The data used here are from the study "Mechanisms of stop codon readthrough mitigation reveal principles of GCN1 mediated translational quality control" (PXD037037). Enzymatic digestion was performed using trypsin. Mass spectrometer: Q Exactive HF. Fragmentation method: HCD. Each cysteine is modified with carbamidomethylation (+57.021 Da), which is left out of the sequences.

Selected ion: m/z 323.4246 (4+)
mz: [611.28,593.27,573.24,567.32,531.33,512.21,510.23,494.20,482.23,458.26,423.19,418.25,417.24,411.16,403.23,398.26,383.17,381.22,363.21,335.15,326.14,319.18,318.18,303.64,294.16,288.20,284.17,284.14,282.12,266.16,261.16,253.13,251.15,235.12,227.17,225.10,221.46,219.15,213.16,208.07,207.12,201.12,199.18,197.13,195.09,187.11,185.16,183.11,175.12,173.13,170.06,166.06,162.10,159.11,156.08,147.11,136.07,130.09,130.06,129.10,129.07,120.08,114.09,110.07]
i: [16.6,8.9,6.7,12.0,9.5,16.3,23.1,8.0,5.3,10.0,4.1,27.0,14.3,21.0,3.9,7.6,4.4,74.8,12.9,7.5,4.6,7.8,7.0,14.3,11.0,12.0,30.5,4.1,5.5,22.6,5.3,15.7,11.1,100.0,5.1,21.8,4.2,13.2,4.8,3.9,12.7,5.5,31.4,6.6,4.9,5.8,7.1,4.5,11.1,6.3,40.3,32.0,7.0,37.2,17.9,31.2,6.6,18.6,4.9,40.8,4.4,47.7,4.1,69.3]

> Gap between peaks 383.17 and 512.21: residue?
The separation is 129.04, consistent with glutamate (E) at residue mass 129.04.

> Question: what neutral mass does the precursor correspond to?
1289.669 Da [(m/z − 1.00728) × 4].

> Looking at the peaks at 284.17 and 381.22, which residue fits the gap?
gap=97.05; residue=proline (P); residue mass=97.05

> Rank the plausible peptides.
{"TSHGEVISVPHK": "99%"}

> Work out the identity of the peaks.
147.11	y1 +K
284.17	y2 +H
381.22	y3 +P
567.32	y5 +SV
326.14	b3 +TSH
383.17	b4 +G
512.21	b5 +E
611.28	b6 +V
129.10	y1-H2O
130.09	y1-NH3
266.16	y2-H2O
363.21	y3-H2O
494.20	b5-H2O
593.27	b6-H2O
282.12	internal SHG
411.16	internal SHGE
110.07	immonium H

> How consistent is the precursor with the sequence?
A theoretical m/z of 323.4255 puts the error at -2.7 ppm.

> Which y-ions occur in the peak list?
y1, y2, y3 and y5.